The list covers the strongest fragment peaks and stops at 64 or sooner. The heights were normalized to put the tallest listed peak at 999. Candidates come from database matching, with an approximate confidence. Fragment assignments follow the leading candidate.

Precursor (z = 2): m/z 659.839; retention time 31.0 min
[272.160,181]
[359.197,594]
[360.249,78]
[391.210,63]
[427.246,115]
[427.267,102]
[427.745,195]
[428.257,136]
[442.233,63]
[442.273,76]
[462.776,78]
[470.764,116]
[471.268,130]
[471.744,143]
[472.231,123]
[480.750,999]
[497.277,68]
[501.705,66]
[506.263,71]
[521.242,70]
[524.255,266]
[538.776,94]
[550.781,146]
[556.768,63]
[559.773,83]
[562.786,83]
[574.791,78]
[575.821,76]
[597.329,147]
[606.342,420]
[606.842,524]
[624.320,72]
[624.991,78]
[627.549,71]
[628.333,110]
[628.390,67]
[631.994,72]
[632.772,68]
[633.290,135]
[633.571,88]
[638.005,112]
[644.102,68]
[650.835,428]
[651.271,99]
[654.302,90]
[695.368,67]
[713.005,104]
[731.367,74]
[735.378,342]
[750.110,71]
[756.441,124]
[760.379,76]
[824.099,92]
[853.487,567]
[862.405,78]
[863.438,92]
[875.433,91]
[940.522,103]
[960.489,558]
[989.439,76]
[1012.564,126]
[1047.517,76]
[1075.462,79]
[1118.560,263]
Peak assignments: -
Possible sequences: unassigned
Neutral mass: 1317.663 Da

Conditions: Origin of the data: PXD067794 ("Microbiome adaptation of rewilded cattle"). The biological source of the sample is Bos taurus. Recorded for this sample: material: feces; setting: rewilded free-ranging herd, forest and coastal foraging; extract: microbial cell protein, in-gel tryptic digest. The digesting enzyme was trypsin. Spectrometer: timsTOF Pro.